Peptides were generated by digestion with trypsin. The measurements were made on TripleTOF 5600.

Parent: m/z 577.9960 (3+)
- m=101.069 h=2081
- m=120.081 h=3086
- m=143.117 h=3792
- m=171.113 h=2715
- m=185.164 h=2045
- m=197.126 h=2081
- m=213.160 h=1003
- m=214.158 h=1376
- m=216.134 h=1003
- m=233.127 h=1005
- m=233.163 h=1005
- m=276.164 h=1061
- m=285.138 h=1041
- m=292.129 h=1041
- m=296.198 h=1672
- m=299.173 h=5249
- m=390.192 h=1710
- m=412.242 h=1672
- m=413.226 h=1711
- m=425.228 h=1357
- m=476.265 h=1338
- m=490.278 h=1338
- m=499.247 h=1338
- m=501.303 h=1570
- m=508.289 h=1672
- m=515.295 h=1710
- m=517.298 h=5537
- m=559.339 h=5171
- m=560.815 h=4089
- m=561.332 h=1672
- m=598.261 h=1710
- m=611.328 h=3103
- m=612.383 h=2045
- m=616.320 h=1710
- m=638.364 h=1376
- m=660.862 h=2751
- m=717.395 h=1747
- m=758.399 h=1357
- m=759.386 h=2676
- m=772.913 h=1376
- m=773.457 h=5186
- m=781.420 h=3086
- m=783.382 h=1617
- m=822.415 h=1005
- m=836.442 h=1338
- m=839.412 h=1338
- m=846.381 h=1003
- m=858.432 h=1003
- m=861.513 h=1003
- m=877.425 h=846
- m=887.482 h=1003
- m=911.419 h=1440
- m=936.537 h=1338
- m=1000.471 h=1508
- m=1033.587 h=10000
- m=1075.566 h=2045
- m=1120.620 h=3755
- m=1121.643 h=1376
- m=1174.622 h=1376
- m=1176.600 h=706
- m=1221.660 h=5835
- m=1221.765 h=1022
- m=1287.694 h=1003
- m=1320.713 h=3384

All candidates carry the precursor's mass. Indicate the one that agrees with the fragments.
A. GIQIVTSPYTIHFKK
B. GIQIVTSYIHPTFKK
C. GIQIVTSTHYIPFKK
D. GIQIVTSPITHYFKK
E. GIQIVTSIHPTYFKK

A; GIQIVTSPYTIHFKK.

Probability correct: 0.99
Fragment annotation: {"120.081": "F immonium", "143.117": "a2", "171.113": "b2", "185.164": "internal IV-CO", "213.160": "internal IV", "285.138": "internal HF", "299.173": "b3", "508.289": "y8-H2O++", "517.298": "y8++", "559.339": "y4", "560.815": "y9++", "611.328": "y10++", "612.383": "b6", "660.862": "y11++", "759.386": "internal PYTIHF", "773.457": "y6", "936.537": "y7", "1033.587": "y8", "1120.620": "y9", "1221.660": "y10", "1320.713": "y11"}